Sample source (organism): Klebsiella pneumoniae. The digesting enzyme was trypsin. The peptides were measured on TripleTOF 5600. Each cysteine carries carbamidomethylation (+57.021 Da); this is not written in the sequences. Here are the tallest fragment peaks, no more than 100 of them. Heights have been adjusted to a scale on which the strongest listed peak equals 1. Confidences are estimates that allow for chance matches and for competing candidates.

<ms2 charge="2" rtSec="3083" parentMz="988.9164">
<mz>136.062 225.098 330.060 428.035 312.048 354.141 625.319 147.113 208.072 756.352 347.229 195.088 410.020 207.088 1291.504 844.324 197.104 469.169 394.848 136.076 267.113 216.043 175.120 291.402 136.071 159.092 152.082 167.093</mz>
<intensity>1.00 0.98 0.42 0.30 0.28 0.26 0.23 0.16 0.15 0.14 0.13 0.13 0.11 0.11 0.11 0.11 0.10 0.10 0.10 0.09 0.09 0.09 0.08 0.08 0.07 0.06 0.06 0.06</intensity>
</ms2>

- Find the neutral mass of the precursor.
  By the relation M = (m/z − 1.00728) × 2, M is 1975.818 Da.

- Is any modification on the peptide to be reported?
  No modifications to list.

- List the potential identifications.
  SHEDNWEWHMYDTVK, probability 0.99

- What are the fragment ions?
  imm. Y	136.076
y1	147.113
imm. W	159.092
a2	197.104
b2-H2O	207.088
b2	225.098
y3	347.229
b3	354.141
b4	469.169
y5	625.319

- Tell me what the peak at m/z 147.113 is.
  m/z 147.113 is identified as y1, representing the last residue (K), charge 1+.

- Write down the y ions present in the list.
  y1, y3 and y5.

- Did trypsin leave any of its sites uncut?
  No.

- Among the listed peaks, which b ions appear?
  b2, b3 and b4.